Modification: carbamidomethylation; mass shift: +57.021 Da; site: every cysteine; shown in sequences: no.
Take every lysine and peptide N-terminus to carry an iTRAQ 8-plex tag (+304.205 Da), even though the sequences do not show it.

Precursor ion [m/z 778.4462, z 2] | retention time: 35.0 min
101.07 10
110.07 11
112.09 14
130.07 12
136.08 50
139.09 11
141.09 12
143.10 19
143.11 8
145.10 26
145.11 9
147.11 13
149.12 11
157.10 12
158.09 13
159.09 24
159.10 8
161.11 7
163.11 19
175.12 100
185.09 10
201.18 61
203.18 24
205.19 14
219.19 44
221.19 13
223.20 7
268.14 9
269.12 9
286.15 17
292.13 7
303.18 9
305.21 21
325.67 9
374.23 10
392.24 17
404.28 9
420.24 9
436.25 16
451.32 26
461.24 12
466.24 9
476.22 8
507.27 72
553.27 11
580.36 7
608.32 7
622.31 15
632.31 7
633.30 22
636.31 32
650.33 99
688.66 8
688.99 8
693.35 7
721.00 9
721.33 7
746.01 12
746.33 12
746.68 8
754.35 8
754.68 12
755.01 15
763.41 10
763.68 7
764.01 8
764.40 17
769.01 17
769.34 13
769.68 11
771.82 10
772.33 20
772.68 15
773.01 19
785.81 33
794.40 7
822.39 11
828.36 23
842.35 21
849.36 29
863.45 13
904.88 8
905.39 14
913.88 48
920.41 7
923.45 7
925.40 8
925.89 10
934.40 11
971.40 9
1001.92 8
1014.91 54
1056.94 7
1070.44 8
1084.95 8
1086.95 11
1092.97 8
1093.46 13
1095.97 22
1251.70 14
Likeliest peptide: MADAAVIEK - 0.90
PTMs: only the fixed ones
Chemical formula: C54[13C]14H118N16[15N]2O20S
Monoisotopic mass: 1554.8901 Da
Mass error: -7.9 ppm
Backbone bonds with an ion: 7 of 8
Observed mass: 1554.878 Da
Residues the ladder does not order: A2-D3
Assignments:
305.21	intact tag
436.25	b1
451.32	y1
580.36	y2
622.31	b3
693.35	b4
764.40	b5
863.45	b6

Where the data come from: The sample derives from Penaeus vannamei. Proteins were proteolysed with trypsin. Analysis was carried out on Q Exactive HF.